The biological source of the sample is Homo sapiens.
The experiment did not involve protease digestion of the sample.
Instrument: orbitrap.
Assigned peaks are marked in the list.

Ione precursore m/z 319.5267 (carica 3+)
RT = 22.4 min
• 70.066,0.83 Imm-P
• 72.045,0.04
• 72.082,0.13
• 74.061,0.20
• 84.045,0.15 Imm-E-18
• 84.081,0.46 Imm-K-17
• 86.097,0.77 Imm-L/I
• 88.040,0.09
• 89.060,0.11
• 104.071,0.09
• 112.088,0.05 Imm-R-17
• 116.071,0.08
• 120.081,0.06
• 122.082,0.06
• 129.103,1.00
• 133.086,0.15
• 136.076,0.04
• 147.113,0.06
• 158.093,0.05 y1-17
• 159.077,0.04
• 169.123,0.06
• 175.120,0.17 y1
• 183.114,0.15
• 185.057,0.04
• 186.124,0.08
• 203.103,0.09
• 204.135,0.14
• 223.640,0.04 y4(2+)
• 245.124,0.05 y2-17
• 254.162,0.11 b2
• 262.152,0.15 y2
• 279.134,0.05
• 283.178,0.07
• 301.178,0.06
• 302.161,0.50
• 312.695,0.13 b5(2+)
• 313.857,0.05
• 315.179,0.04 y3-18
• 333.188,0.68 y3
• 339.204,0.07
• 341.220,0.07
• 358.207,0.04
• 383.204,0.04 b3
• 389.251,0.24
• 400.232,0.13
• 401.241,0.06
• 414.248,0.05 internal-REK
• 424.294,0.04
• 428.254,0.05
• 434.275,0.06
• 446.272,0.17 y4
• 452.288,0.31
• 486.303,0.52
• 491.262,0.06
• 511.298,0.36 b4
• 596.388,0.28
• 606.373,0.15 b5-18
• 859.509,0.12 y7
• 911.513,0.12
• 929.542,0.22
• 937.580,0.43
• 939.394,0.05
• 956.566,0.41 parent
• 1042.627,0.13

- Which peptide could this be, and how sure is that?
  #1 PREKLASR (prob. 0.99)

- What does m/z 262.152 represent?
  The signal at m/z 262.152 corresponds to y2, namely the last 2 residues (SR), charge 1+.

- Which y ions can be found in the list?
  y1, y2, y3, y4 and y7.

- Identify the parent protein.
  La-related protein 1 (LARP1, Q6PKG0), residues 264 to 271.

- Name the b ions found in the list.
  b2, b3, b4 and b5.